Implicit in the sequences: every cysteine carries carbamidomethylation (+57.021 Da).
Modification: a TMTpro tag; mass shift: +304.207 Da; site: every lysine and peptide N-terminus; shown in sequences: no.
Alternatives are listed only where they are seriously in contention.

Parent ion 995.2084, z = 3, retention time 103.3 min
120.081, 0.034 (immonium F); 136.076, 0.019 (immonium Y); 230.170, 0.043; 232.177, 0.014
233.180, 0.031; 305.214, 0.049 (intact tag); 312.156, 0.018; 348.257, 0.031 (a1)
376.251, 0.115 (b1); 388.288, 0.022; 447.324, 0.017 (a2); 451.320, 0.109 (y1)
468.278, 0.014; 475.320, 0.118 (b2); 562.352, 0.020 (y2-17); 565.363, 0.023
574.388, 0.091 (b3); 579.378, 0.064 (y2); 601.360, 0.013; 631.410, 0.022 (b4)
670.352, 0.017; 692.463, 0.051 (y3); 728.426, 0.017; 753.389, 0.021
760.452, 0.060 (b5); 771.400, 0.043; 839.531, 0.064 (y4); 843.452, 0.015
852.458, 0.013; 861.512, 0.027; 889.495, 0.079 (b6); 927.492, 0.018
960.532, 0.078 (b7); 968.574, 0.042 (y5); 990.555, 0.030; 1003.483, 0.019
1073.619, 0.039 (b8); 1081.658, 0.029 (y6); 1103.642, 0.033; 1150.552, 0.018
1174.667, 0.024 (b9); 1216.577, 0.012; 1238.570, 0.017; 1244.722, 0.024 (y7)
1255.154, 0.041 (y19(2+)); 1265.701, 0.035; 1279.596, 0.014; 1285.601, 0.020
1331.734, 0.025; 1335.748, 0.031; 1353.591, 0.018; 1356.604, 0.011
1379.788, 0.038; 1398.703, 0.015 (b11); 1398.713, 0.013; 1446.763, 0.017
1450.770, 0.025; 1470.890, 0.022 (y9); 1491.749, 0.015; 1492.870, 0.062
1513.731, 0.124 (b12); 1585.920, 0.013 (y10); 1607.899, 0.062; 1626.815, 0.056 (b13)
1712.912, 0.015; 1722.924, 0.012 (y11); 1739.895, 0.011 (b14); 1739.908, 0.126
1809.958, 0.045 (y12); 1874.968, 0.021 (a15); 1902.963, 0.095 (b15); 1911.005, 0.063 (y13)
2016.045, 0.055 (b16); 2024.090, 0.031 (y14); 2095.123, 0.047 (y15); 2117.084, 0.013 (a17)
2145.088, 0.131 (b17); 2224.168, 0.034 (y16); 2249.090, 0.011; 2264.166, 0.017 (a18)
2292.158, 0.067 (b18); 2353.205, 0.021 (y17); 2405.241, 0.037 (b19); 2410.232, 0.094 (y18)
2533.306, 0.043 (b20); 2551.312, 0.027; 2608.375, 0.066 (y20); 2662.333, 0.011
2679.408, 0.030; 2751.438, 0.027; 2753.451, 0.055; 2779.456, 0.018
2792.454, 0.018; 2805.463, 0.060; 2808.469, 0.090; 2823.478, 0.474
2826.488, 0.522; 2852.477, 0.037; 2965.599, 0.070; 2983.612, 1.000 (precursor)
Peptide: AVVGEEALTSDDLLYLEFLQK with a sodium ion in place of a proton (+21.982 Da) (unlocalised) - strong, 90%
Protein's organism: Rattus norvegicus
Measured neutral mass: 2982.603 Da

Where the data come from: The specimen is from Rattus norvegicus. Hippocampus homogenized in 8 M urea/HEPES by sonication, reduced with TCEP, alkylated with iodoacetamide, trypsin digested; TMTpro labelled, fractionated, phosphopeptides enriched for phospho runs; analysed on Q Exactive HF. The digest was prepared with trypsin. Data acquired on Q Exactive HF.